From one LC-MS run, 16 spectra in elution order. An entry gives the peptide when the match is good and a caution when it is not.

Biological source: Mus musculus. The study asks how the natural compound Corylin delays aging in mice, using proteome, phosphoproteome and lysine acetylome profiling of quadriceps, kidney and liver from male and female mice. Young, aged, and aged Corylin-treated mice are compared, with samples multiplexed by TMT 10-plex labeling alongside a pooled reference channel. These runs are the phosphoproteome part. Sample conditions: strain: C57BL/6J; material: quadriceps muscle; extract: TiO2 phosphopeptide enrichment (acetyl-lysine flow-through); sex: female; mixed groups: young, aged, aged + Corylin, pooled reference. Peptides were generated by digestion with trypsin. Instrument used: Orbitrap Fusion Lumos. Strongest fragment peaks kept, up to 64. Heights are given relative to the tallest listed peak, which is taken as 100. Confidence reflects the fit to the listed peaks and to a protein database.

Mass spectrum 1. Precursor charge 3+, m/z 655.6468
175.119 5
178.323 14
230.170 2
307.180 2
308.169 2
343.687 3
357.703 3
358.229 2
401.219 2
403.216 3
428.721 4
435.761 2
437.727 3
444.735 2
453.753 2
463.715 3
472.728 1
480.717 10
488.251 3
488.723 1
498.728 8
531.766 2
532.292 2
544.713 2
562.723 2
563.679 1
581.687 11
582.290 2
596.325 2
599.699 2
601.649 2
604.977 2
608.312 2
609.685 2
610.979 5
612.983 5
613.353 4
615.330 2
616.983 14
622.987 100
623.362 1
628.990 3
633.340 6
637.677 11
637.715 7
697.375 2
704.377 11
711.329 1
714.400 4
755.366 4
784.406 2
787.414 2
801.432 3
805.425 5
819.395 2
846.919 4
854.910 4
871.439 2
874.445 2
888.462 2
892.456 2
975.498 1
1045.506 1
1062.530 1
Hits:
#1 [TMT6plex]-QSSTATSSSSTGGS[Phospho]VRR [very high, 99%]
Precursor error: +1.1 ppm | Share of listed intensity explained: 56%
Peak labels:
175.119	y1
711.329	y6
358.229	b1
532.292	b3
633.340	b4
704.377	b5
805.425	b6
892.456	b7
613.353	y6-H3PO4
307.180	y6-H3PO4 2+
714.400	y7-H3PO4
357.703	y7-H3PO4 2+
801.432	y8-H3PO4
401.219	y8-H3PO4 2+
888.462	y9-H3PO4
444.735	y9-H3PO4 2+
975.498	y10-H3PO4
488.251	y10-H3PO4 2+
1062.530	y11-H3PO4
531.766	y11-H3PO4 2+
582.290	y12-H3PO4 2+
755.366	y16-H3PO4 2+
615.330	b4-H2O
787.414	b6-H2O
874.445	b7-H2O
846.919	b16-H3PO4 2+
622.987	precursor-H3PO4 3+
230.170	intact tag

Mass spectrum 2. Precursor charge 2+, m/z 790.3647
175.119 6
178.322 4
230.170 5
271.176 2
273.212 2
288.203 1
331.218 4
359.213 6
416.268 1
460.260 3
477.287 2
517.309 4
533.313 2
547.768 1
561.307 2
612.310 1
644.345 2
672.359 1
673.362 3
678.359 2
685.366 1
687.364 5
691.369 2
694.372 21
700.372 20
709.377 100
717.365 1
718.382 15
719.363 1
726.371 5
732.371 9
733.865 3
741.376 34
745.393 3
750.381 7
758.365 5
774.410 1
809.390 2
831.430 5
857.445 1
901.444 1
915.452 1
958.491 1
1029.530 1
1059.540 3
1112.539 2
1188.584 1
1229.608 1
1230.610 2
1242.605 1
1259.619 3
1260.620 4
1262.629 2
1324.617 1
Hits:
#1 [TMT6plex]-ETTM[Oxidation]TSS[Phospho]TQIR [low, 55%]
#2 [TMT6plex]-ETTM[Oxidation]TS[Phospho]STQIR [very low, 35%]
#3 [TMT6plex]-ETTM[Oxidation]T[Phospho]SSTQIR [very low, 5%]
Peak labels, assuming the first:
175.119	y1
288.203	y2
517.309	y4
359.213	b1
460.260	b2
561.307	b3
809.390	b5
271.176	y2-NH3
673.362	y6-H3PO4
774.410	y7-H3PO4
644.345	b4-CH4SO
745.393	b5-CH4SO
331.218	a1
533.313	a3
741.376	precursor-H3PO4 2+
758.365	precursor-CH4SO 2+
230.170	intact tag

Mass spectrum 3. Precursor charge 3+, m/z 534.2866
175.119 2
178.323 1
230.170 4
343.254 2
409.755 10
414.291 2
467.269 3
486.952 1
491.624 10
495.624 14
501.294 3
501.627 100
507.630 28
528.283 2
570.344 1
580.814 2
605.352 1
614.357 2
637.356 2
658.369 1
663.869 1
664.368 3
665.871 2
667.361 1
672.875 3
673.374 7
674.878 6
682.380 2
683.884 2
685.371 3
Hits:
#1 [TMT6plex]-LASS[Phospho]DK[TMT6plex]GQTR [low, 60%]
#2 [TMT6plex]-LAS[Phospho]SDK[TMT6plex]GQTR [low, 40%]
Peak labels, assuming the first:
175.119	y1
409.755	y5 2+
467.269	y6 2+
343.254	b1
414.291	b2
580.814	y9-H3PO4 2+
570.344	b4-H3PO4
685.371	b5-H3PO4
614.357	b8-H3PO4 2+
501.627	precursor-H3PO4 3+
528.283	precursor-H2O 3+
658.369	int. DK[TMT6plex]GQ
230.170	intact tag

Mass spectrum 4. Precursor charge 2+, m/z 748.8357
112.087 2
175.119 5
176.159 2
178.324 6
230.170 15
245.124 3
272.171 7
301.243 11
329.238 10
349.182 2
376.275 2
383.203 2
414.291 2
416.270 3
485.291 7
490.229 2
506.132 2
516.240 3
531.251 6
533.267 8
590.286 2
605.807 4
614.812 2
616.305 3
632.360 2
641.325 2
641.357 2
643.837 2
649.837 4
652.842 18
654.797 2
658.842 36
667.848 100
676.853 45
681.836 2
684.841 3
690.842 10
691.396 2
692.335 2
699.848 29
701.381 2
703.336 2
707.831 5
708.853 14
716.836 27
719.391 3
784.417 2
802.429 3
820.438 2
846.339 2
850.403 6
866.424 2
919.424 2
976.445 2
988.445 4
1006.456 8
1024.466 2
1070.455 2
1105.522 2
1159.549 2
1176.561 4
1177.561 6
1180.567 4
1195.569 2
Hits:
#1 [TMT6plex]-VSS[Phospho]FSM[Oxidation]PSSSR [high, 85%]
#2 [TMT6plex]-VSSFS[Phospho]M[Oxidation]PSSSR [very low, 10%]
Precursor error: -0.8 ppm | Share of listed intensity explained: 30%
Peak labels, assuming the first:
175.119	y1
349.182	y3
533.267	y5
329.238	b1
416.270	b2
245.124	y2-NH3
516.240	y5-NH3
616.305	y6-CH4SO
703.336	y7-CH4SO
850.403	y8-CH4SO
1070.455	y10-H3PO4
485.291	b3-H3PO4
632.360	b4-H3PO4
719.391	b5-H3PO4
866.424	b6-H3PO4
301.243	a1
699.848	precursor-H3PO4 2+
716.836	precursor-CH4SO 2+
112.087	immonium R-NH3
230.170	intact tag

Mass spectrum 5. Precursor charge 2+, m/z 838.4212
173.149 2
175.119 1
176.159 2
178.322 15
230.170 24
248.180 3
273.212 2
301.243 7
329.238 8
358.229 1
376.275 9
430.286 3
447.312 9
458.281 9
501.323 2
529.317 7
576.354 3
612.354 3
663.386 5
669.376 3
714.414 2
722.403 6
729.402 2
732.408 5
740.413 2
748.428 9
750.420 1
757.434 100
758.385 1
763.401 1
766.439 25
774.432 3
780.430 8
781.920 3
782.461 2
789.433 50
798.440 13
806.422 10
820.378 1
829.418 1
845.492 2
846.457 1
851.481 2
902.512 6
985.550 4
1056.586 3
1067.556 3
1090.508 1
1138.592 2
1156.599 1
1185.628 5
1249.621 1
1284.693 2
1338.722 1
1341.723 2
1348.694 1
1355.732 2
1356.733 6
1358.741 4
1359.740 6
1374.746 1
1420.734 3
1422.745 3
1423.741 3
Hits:
#1 [TMT6plex]-VEAM[Oxidation]GIS[Phospho]SEAK[TMT6plex] [very high, 98%]
Precursor error: -1.6 ppm | Share of listed intensity explained: 40%
Peak labels:
376.275	y1
447.312	y2
576.354	y3
663.386	y4
329.238	b1
458.281	b2
529.317	b3
846.457	b6
732.408	y5-H3PO4
845.492	y6-H3PO4
902.512	y7-H3PO4
1249.621	y10-H3PO4
612.354	b4-CH4SO
669.376	b5-CH4SO
782.461	b6-CH4SO
301.243	a1
430.286	a2
501.323	a3
789.433	precursor-H3PO4 2+
806.422	precursor-CH4SO 2+
829.418	precursor-H2O 2+
230.170	intact tag

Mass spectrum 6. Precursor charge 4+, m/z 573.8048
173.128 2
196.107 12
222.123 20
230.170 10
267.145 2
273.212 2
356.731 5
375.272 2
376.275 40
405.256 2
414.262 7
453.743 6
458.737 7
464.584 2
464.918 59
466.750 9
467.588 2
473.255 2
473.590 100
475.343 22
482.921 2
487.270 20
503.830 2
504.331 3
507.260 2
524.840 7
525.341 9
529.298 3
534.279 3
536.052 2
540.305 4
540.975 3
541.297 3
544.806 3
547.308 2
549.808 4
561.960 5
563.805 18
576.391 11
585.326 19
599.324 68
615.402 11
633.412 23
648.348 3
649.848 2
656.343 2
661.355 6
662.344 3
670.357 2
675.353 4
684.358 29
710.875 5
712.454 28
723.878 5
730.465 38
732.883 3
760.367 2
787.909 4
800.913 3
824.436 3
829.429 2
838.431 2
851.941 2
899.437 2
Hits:
#1 [TMT6plex]-AADSGERPLATS[Phospho]PPGTVK[TMT6plex] [high, 95%]
Precursor error: -1.2 ppm | Share of listed intensity explained: 51%
Peak labels:
376.275	y1
475.343	y2
576.391	y3
633.412	y4
730.465	y5
414.262	y6 2+
487.270	b3
760.367	b6
458.737	b7 2+
507.260	b8 2+
563.805	b9 2+
599.324	b10 2+
649.848	b11 2+
615.402	y4-H2O
712.454	y5-H2O
356.731	y5-H2O 2+
405.256	y6-H2O 2+
899.437	b7-NH3
684.358	b12-H3PO4 2+
732.883	b13-H3PO4 2+
273.212	a1
230.170	intact tag

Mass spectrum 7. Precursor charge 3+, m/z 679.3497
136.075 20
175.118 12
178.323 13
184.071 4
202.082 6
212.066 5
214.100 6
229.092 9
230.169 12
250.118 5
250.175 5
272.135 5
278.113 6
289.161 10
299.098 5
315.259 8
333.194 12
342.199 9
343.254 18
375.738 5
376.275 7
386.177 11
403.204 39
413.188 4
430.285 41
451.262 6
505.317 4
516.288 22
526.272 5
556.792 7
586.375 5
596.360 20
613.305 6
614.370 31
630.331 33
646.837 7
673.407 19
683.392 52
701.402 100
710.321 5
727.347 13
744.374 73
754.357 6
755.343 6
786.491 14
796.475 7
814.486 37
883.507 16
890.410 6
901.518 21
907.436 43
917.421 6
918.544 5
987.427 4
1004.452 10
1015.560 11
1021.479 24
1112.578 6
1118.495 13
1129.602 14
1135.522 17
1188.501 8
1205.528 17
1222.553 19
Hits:
#1 [TMT6plex]-ISPSSLSNNYNNINNR [very high, 99%]
Precursor error: -0.6 ppm | Share of listed intensity explained: 86%
Peak labels:
175.118	y1
289.161	y2
403.204	y3
516.288	y4
630.331	y5
744.374	y6
907.436	y7
1021.479	y8
1135.522	y9
1222.553	y10
343.254	b1
430.285	b2
614.370	b4
701.402	b5
814.486	b6
901.518	b7
1015.560	b8
1129.602	b9
272.135	y2-NH3
386.177	y3-NH3
613.305	y5-NH3
727.347	y6-NH3
890.410	y7-NH3
1004.452	y8-NH3
1118.495	y9-NH3
1205.528	y10-NH3
596.360	b4-H2O
683.392	b5-H2O
796.475	b6-H2O
883.507	b7-H2O
1112.578	b9-NH3
315.259	a1
586.375	a4
673.407	a5
786.491	a6
184.071	int. SN-H2O
202.082	int. SN
229.092	int. NN
250.118	int. NY-CO
278.113	int. NY
136.075	immonium Y
230.169	intact tag

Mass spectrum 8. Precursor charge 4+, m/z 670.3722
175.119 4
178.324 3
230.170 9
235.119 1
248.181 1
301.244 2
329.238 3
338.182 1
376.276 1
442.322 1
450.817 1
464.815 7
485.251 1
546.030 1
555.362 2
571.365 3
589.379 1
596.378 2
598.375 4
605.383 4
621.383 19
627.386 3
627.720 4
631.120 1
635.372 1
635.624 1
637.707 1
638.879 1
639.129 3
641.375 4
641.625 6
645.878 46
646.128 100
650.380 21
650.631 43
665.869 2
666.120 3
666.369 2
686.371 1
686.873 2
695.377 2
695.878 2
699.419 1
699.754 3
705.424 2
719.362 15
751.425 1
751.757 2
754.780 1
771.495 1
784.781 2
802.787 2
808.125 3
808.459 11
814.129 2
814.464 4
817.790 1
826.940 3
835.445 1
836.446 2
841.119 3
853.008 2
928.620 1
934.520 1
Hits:
#1 [TMT6plex]-VLEK[TMT6plex]PPSPK[TMT6plex]ES[Phospho]PHFYR [low, 55%]
#2 [TMT6plex]-VLEK[TMT6plex]PPS[Phospho]PK[TMT6plex]ESPHFYR [low, 45%]
Peak labels, assuming the first:
175.119	y1
338.182	y2
485.251	y3
719.362	y5
329.238	b1
442.322	b2
571.365	b3
928.620	b4
464.815	b4 2+
605.383	b7 2+
555.362	b9 3+
598.375	b10 3+
686.371	y9-H3PO4 2+
826.940	y12-H3PO4 2+
596.378	b7-H2O 2+
301.244	a1
645.878	precursor-H3PO4 4+
665.869	precursor-H2O 4+
666.120	precursor-NH3 4+
230.170	intact tag
646.128	precursor-H3PO4 4+ iso1
666.369	precursor-NH3 4+ iso1
686.873	y9-H3PO4 2+ iso1

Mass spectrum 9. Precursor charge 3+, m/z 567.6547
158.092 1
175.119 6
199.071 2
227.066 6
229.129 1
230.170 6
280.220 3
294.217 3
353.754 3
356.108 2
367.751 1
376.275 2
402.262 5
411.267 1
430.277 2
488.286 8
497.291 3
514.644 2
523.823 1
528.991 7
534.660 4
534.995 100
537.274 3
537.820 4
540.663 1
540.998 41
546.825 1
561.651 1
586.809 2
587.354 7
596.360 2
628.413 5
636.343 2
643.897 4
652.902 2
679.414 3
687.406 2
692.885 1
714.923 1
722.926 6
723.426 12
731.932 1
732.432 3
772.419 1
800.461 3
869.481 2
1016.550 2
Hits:
#1 [TMT6plex]-K[TMT6plex]FS[Phospho]GDVVLAAR [very high, 99%]
Precursor error: -0.3 ppm | Share of listed intensity explained: 61%
Peak labels:
175.119	y1
430.277	y4
628.413	y6
800.461	y8
294.217	b1 2+
367.751	b2 2+
537.274	b5 2+
586.809	b6 2+
636.343	b7 2+
692.885	b8 2+
158.092	y1-NH3
229.129	y2-NH3
869.481	y9-H3PO4
1016.550	y10-H3PO4
402.262	b3-H3PO4 2+
488.286	b5-H3PO4 2+
537.820	b6-H3PO4 2+
587.354	b7-H3PO4 2+
643.897	b8-H3PO4 2+
679.414	b9-H3PO4 2+
534.995	precursor-H3PO4 3+
561.651	precursor-H2O 3+
230.170	intact tag

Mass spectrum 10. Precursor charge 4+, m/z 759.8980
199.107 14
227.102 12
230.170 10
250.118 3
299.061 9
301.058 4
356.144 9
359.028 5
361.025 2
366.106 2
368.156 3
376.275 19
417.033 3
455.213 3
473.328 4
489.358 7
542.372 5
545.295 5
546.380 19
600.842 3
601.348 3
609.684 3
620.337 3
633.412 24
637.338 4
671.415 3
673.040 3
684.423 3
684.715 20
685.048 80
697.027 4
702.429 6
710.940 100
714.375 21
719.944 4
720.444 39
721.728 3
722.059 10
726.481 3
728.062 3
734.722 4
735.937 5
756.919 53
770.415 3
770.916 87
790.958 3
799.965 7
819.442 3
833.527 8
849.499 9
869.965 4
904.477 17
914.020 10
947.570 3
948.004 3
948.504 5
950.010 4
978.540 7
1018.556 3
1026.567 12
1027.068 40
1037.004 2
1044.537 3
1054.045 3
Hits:
#1 [TMT6plex]-NTGVSSASRPSPGIPTS[Phospho]PSNLSSGLK[TMT6plex] [high, 95%]
Precursor error: -2.2 ppm | Share of listed intensity explained: 36%
Peak labels:
376.275	y1
489.358	y2
546.380	y3
633.412	y4
720.444	y5
833.527	y6
947.570	y7
601.348	b4
545.295	b9 2+
637.338	b11 2+
714.375	b13 2+
770.916	b14 2+
819.442	b15 2+
869.965	b16 2+
702.429	y5-H2O
600.842	y10-H3PO4 2+
904.477	b17-H3PO4 2+
366.106	int. PTS[Phospho]
230.170	intact tag

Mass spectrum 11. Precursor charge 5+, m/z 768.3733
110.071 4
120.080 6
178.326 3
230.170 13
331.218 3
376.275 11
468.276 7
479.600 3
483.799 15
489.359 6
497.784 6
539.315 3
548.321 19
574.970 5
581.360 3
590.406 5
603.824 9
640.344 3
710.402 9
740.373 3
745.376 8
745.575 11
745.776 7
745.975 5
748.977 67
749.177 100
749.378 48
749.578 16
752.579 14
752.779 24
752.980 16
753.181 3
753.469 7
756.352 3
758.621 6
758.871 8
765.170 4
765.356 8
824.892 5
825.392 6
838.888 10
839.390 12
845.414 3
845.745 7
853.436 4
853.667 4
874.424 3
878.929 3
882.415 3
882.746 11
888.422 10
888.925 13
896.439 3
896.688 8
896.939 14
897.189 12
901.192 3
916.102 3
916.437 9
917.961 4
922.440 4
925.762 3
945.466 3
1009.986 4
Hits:
#1 [TMT6plex]-THIEQRPDC[Methylthio]SSFVIESAERS[Phospho]DEGRYTIK[TMT6plex] [moderate, 75%]
#2 [TMT6plex]-THIEQRPDC[Methylthio]SSFVIES[Phospho]AERSDEGRYTIK[TMT6plex] [very low, 20%]
Peak labels, assuming the first:
376.275	y1
489.359	y2
590.406	y3
753.469	y4
483.799	y6 2+
548.321	y7 2+
331.218	b1
468.276	b2
581.360	b3
710.402	b4
497.784	b6 2+
603.824	b8 2+
765.356	b11 2+
838.888	b12 2+
888.422	b13 2+
539.315	y7-H2O 2+
640.344	y9-H3PO4 2+
758.871	y10-NH3 2+
756.352	b11-H2O 2+
110.071	immonium H
120.080	immonium F
230.170	intact tag
839.390	b12 2+ iso1
888.925	b13 2+ iso1

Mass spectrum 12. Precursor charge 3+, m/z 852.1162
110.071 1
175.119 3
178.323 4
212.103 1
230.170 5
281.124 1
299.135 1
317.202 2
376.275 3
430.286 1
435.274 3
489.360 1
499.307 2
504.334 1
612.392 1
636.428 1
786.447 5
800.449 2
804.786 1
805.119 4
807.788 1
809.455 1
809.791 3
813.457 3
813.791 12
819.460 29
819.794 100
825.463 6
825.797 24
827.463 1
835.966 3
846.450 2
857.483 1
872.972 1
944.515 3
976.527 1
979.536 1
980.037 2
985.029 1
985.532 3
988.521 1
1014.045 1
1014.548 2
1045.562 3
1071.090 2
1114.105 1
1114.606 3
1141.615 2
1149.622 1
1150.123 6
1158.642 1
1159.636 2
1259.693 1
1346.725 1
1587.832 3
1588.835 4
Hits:
#1 [TMT6plex]-SIS[Phospho]LTRPGSSTLTSAPNSILSR [high, 95%]
Precursor error: -3.9 ppm | Share of listed intensity explained: 33%
Peak labels:
175.119	y1
786.447	y7
857.483	y8
944.515	y9
1045.562	y10
1158.642	y11
1259.693	y12
1346.725	y13
1587.832	y16
979.536	y19 2+
317.202	b1
430.286	b2
1141.615	y11-NH3
1014.045	y20-H3PO4 2+
499.307	b3-H3PO4
612.392	b4-H3PO4
435.274	b6-H3PO4 2+
800.449	b14-H3PO4 2+
835.966	b15-H3PO4 2+
985.029	b18-H3PO4 2+
819.460	precursor-H3PO4 3+
846.450	precursor-NH3 3+
281.124	int. PNS-H2O
299.135	int. PNS
230.170	intact tag
980.037	y19 2+ iso1
985.532	b18-H3PO4 2+ iso1
1014.548	y20-H3PO4 2+ iso1
1159.636	y11 iso1
1588.835	y16 iso1

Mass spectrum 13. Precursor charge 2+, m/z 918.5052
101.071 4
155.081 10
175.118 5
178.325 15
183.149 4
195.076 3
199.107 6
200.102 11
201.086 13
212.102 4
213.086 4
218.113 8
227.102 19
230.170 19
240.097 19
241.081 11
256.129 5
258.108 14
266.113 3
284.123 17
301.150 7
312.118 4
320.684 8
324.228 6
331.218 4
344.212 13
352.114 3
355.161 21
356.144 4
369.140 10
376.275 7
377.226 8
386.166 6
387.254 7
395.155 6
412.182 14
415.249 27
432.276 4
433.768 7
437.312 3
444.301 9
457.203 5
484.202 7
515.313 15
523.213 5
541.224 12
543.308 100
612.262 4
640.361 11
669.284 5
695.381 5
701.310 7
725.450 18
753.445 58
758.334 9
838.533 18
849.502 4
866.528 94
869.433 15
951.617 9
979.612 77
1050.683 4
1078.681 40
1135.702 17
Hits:
#1 [TMT6plex]-NAQPLLLVGPEQEQA [very high, 99%]
Precursor error: -1.8 ppm | Share of listed intensity explained: 81%
Peak labels:
218.113	y2
701.310	y6
758.334	y7
344.212	b1
415.249	b2
543.308	b3
640.361	b4
753.445	b5
866.528	b6
979.612	b7
1078.681	b8
1135.702	b9
200.102	y2-H2O
201.086	y2-NH3
457.203	y4-H2O
849.502	b6-NH3
387.254	a2
515.313	a3
725.450	a5
838.533	a6
951.617	a7
1050.683	a8
155.081	int. GP
199.107	int. PE-CO
227.102	int. PE
240.097	int. EQ-H2O
258.108	int. EQ
266.113	int. GPE-H2O
284.123	int. GPE
324.228	int. PLL
355.161	int. PEQ
386.166	int. QEQ
412.182	int. GPEQ
437.312	int. PLLL
484.202	int. PEQE
612.262	int. PEQEQ
101.071	immonium Q
230.170	intact tag

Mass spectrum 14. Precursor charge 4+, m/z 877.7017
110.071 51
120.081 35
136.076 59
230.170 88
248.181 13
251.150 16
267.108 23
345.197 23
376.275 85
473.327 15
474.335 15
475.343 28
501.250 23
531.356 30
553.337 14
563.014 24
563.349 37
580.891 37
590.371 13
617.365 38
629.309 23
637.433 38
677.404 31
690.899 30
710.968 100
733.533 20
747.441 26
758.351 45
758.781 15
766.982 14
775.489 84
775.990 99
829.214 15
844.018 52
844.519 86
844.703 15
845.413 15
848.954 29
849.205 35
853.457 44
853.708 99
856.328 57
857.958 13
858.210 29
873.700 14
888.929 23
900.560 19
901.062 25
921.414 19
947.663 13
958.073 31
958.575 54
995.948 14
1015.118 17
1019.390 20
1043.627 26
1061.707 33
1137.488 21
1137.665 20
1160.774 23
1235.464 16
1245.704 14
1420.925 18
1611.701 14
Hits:
#1 [TMT6plex]-DSS[Phospho]QEYTDSTGIDLHEFLVNTLK[TMT6plex]K[TMT6plex] [low, 50%]
#2 [TMT6plex]-DS[Phospho]SQEYTDSTGIDLHEFLVNTLK[TMT6plex]K[TMT6plex] [low, 45%]
Peak labels, assuming the first:
376.275	y1
733.533	y2
947.663	y4
474.335	y4 2+
1061.707	y5
531.356	y5 2+
1160.774	y6
580.891	y6 2+
637.433	y7 2+
1420.925	y8
710.968	y8 2+
775.489	y9 2+
844.018	y10 2+
563.014	y10 3+
900.560	y11 2+
958.073	y12 2+
345.197	b1
856.328	b5
1019.390	b6
1235.464	b8
766.982	y9-NH3 2+
501.250	b3-H3PO4
629.309	b4-H3PO4
758.351	b5-H3PO4
921.414	b6-H3PO4
1137.488	b8-H3PO4
251.150	int. LH
267.108	int. HE
110.071	immonium H
120.081	immonium F
136.076	immonium Y
230.170	intact tag
563.349	y10 3+ iso1
775.990	y9 2+ iso1
844.519	y10 2+ iso1
901.062	y11 2+ iso1
958.575	y12 2+ iso1

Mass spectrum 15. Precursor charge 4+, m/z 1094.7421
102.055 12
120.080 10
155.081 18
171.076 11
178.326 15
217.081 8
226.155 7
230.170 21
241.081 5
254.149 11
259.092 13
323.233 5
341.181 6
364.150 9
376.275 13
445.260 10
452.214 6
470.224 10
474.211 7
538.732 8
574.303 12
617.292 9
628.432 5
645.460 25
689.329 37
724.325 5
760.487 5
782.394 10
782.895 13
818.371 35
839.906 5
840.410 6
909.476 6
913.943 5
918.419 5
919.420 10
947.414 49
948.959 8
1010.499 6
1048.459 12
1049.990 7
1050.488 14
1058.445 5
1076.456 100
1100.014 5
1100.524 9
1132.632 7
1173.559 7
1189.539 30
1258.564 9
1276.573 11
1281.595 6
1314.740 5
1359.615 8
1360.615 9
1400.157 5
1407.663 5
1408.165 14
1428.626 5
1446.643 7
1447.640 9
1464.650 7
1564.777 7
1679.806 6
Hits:
#1 [TMT6plex]-SQEDEEEISTSPGVSEFVSDAFDTC[Methylthio]S[Phospho]LNQEDLRK[TMT6plex] [low, 50%]
#2 [TMT6plex]-SQEDEEEISTSPGVSEFVSDAFDT[Phospho]C[Methylthio]SLNQEDLRK[TMT6plex] [very low, 35%]
Peak labels, assuming the first:
376.275	y1
645.460	y3
323.233	y3 2+
760.487	y4
445.260	b2
574.303	b3
689.329	b4
818.371	b5
947.414	b6
1076.456	b7
1189.539	b8
1276.573	b9
1464.650	b11
628.432	y3-NH3
782.394	y11-H3PO4 2+
839.906	y12-H3PO4 2+
948.959	y14-H3PO4 2+
1049.990	y16-H3PO4 2+
1407.663	y23-H3PO4 2+
1058.445	b7-H2O
1258.564	b9-H2O
1359.615	b10-H2O
1446.643	b11-H2O
919.420	a6
1048.459	a7
155.081	int. PG
217.081	int. SE
241.081	int. EE-H2O
254.149	int. PGV
259.092	int. EE
341.181	int. SPGV
364.150	int. SEF
470.224	int. PGVSE
617.292	int. PGVSEF
102.055	immonium E
120.080	immonium F
230.170	intact tag
782.895	y11-H3PO4 2+ iso1
840.410	y12-H3PO4 2+ iso1
1050.488	y16-H3PO4 2+ iso1
1360.615	b10-H2O iso1
1408.165	y23-H3PO4 2+ iso1
1447.640	b11-H2O iso1

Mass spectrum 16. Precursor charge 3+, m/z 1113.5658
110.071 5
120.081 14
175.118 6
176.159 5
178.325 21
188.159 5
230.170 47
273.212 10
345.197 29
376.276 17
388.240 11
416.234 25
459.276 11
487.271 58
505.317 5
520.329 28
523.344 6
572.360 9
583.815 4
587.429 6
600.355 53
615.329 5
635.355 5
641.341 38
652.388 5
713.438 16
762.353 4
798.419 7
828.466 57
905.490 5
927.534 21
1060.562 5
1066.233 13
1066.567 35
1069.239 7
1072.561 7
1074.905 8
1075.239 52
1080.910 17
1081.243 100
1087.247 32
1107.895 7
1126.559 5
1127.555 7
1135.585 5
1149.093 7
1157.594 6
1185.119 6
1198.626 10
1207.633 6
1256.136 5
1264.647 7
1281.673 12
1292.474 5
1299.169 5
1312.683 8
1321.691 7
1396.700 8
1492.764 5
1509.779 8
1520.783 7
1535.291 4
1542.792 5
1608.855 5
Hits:
#1 [TMT6plex]-DAAIIDVTS[Phospho]SFTSLVLDNVNRYDSGK[TMT6plex] [moderate, 65%]
#2 [TMT6plex]-DAAIIDVT[Phospho]SSFTSLVLDNVNRYDSGK[TMT6plex] [very low, 20%]
#3 [TMT6plex]-DAAIIDVTSS[Phospho]FTSLVLDNVNRYDSGK[TMT6plex] [very low, 5%]
Peak labels, assuming the first:
376.276	y1
520.329	y3
635.355	y4
798.419	y5
1281.673	y9
641.341	y9 2+
1396.700	y10
1509.779	y11
1608.855	y12
1072.561	y17 2+
345.197	b1
416.234	b2
487.271	b3
600.355	b4
713.438	b5
828.466	b6
927.534	b7
1264.647	y9-NH3
1492.764	y11-NH3
1157.594	y19-H3PO4 2+
388.240	a2
459.276	a3
572.360	a4
1080.910	precursor-H3PO4 3+
1107.895	precursor-NH3 3+
120.081	immonium F
230.170	intact tag